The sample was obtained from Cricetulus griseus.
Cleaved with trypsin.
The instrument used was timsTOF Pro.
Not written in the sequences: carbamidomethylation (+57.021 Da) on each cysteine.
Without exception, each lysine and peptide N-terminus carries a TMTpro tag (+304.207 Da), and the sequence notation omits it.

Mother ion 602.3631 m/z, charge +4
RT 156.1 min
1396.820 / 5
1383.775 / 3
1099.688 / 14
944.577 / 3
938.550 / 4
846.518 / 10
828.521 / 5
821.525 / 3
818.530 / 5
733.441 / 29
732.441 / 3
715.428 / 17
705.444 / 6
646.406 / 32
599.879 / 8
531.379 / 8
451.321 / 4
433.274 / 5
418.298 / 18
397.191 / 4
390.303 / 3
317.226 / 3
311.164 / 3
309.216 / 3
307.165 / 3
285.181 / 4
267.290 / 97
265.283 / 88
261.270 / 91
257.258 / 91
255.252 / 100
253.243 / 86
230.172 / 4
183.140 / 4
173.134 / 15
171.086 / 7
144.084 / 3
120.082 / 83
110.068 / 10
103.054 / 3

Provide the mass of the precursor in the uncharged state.
Take the m/z, subtract 1.00728, multiply what remains by 4, and you get 2405.423 Da.

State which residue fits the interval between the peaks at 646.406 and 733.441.
The gap comes to 87.035. The residue that fits is serine (S), residue mass 87.032.

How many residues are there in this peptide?
Residue count: 13.

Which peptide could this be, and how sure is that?
1) IIDSLFNTVTDKK (99%)

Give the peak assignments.
451.32  y1+ +K
1099.69  y4+ +TDK
599.88  y5++ +V
938.55  y11++
418.30  b1+ +I
531.38  b2+ +I
646.41  b3+ +D
733.44  b4+ +S
846.52  b5+ +L
1396.82  y7-NH3+
715.43  b4-H2O+
828.52  b5-H2O+
390.30  a1+
705.44  a4+
818.53  a5+
120.08  Imm-F

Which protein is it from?
UDP-glucose 6-dehydrogenase (LOC100770435, A0A8C2MC28), residues 318 to 330.

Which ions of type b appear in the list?
b1, b2, b3, b4 and b5.